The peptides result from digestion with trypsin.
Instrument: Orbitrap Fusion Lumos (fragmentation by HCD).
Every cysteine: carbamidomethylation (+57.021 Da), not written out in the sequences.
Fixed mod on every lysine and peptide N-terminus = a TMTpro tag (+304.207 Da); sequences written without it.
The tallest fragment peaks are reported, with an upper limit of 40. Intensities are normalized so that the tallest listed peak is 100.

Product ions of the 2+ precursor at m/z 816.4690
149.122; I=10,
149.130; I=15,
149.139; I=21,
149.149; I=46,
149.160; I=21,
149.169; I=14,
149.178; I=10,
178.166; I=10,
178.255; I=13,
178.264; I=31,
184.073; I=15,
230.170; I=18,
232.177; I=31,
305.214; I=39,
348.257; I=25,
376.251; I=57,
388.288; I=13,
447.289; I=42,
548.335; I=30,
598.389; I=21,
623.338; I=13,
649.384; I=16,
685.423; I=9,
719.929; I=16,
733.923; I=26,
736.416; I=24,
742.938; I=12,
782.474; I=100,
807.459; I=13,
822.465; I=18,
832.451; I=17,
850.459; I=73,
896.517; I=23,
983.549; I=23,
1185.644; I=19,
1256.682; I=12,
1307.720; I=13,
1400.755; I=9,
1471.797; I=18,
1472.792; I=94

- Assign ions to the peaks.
  598.389: y2 +KF
685.423: y3 +S
782.474: y4 +P
896.517: y5 +N
983.549: y6 +S
1185.644: y8 +TT
1256.682: y9 +A
376.251: b1 +A
447.289: b2 +A
548.335: b3 +T
649.384: b4 +T
736.416: b5 +S
850.459: b6 +N
733.923: b9++ +PSK
832.451: b6-H2O
348.257: a1
822.465: a6
807.459: parent-H2O++
305.214: tag ion

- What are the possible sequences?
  {"AATTSNPSKF": "secure"}

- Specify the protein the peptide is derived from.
  Cysteine and glycine-rich protein 3 (Csrp3, P50462), residues 101 to 110.

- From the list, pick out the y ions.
  y2, y3, y4, y5, y6, y8 and y9.

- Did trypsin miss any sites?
  The number of missed sites is 1: after K9.